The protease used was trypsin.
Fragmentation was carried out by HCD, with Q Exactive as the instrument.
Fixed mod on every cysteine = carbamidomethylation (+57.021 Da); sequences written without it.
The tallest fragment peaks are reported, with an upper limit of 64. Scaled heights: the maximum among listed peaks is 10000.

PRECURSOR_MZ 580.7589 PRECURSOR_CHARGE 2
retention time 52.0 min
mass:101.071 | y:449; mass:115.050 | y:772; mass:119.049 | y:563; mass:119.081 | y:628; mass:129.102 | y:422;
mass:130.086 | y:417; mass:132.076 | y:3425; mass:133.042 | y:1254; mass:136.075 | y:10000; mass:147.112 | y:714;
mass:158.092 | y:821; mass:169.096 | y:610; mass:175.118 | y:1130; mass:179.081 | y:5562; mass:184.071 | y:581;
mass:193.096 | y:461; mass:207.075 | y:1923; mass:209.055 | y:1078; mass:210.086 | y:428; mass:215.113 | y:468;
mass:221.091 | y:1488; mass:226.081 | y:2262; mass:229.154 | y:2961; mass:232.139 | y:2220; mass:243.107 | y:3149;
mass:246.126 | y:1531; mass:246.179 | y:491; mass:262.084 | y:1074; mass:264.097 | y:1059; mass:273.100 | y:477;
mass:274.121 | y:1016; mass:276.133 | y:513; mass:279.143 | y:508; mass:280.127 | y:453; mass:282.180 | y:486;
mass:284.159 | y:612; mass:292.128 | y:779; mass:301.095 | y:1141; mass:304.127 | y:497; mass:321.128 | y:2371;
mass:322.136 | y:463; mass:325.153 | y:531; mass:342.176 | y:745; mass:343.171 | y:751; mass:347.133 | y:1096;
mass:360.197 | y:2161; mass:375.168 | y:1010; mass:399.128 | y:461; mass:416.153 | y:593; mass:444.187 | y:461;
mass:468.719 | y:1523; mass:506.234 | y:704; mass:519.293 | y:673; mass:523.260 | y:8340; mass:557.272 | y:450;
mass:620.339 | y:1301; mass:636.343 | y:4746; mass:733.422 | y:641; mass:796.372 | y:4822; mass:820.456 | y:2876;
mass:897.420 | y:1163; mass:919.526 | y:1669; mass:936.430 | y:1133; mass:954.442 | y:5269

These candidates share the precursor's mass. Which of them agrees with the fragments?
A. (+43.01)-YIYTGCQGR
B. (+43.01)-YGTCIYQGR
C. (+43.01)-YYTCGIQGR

Best fit: B

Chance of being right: 0.90
Fragment annotation: immonium Y 136.075, y4 523.260, a1 179.081, y8 954.442, y6 796.372, y5 636.343, y2 232.139, y3 360.197, b1 207.075, CI-CO internal 246.126, y8-H2O(2+) 468.719, immonium C(cam) 133.042, y7 897.420, y8-H2O 936.430, y1 175.118, b3-H2O 347.133, TC internal 262.084, b2 264.097, CI internal 274.121, TCI internal 375.168, y1-NH3 158.092, YQ internal 292.128, y3-NH3 343.171, y4-NH3 506.234, y2-NH3 215.113, immonium Q 101.071